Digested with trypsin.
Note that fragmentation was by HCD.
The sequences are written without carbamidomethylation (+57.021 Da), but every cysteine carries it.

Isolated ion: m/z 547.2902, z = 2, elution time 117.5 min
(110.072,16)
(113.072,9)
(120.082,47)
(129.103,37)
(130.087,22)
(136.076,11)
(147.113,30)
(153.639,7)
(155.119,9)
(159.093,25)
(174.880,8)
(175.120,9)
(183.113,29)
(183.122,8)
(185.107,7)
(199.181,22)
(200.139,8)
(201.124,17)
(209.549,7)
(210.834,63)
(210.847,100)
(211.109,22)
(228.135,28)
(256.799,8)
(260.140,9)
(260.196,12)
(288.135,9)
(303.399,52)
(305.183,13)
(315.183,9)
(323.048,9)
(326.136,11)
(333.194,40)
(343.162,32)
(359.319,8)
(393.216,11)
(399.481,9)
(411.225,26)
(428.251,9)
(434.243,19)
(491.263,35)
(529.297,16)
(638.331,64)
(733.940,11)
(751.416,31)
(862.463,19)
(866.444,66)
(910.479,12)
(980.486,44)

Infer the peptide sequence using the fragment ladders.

Taking the precursor at m/z 547.2902 with its charge of 2+, we get a neutral mass of 1092.566 Da.

y series, C-terminal residue first, counted from water plus a proton (19.018):
y1 147.113: +128.095 = K
y2 333.194: +186.081 = W
y3 434.243: +101.049 = T
y4 491.263: +57.020 = G
y5 638.331: +147.068 = F
y6 751.416: +113.085 = L/I
y7 866.444: +115.028 = D
y8 980.486: +114.042 = N
Between the last y ion and the whole peptide (MH+): 113.09 = L/I

b series read N-terminus first; origin at a proton (1.007):
b2 228.135: +227.128 = possibly A + R, or L/I + N, or Q + V
b3 343.162: +115.027 = D

The sequence assigned to this spectrum is LNDLFGTWK, and its computed mass is 1092.560 Da. Caveat: nothing in these steps tells L from I.

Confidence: near certain, 99%
Fragment matches: y1+ 147.113; y2+ 333.194; y3+ 434.243; y4+ 491.263; y5+ 638.331; y6+ 751.416; y7+ 866.444; y8+ 980.486; b2+ 228.135; b3+ 343.162; y1-H2O+ 129.103; y1-NH3+ 130.087; y2-H2O+ 315.183; b2-NH3+ 211.109; b3-NH3+ 326.136; a2+ 200.139; internal TW-CO 260.140; internal TW 288.135; immonium F 120.082; immonium W 159.093